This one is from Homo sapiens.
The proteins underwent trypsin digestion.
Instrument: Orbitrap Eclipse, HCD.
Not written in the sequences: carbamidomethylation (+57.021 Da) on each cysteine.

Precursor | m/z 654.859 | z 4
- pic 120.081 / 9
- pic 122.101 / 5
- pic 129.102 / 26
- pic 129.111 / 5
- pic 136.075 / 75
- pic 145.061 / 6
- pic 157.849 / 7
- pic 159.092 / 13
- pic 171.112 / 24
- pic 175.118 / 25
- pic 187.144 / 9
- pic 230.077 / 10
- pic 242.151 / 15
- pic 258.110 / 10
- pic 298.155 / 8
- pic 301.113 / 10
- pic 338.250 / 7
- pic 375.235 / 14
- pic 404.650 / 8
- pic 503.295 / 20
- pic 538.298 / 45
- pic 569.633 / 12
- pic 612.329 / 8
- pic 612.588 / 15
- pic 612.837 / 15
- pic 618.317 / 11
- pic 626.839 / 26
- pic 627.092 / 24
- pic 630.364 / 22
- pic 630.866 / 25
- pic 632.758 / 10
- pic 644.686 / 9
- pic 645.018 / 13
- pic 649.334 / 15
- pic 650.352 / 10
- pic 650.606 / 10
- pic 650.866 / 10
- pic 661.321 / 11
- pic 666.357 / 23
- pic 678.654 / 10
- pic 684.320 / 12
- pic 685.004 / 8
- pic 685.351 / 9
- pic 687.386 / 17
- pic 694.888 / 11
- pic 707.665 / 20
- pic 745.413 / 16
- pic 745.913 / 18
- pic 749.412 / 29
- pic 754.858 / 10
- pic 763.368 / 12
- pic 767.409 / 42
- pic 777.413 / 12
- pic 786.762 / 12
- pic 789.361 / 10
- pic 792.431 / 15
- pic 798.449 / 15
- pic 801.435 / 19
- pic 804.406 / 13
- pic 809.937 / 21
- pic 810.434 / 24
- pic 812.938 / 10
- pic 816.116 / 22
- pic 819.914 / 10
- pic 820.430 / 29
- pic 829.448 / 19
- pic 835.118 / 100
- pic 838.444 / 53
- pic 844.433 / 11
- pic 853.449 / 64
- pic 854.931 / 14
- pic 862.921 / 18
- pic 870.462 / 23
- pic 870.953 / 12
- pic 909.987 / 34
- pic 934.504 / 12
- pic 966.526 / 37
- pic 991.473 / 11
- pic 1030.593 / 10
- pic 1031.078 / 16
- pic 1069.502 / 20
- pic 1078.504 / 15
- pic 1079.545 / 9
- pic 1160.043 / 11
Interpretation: LGAEWKLLSETEKRPFIDEAKR (99%)
Chemical formula: C118H190N32O35; Backbone bonds with an ion: 15 of 21; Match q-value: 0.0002; Protein: Transcription factor SOX-2 (SOX2, P48431); Location: 75-96
Assigned peaks:
ion	m/z
y21^3+	835.12
y14^2+	853.45
y16^2+	966.53
y15^2+	909.99
y18^3+	749.41
y1	175.12
y10^2+ 13C	630.87
y13^2+ 13C	810.43
b2	171.11
y10^2+	630.36
y20^3+	816.12
y13^2+	809.94
y4	503.30
y12^2+ 13C	745.91
y17^3+	687.39
y12^2+	745.41
b7	798.45
y19^3+	792.43
b3	242.15
W immonium	159.09
y16^3+ 13C	645.02
b16-H2O^2+	934.50
y14-H2O^2+	844.43
y11^2+	694.89
y5	618.32
prec-H2O^4+	650.35
b14-NH3^2+	812.94
prec-NH3^4+	650.61
int. GAE	258.11
y17^2+	1030.59
y16^3+	644.69
F immonium	120.08
y20^4+	612.33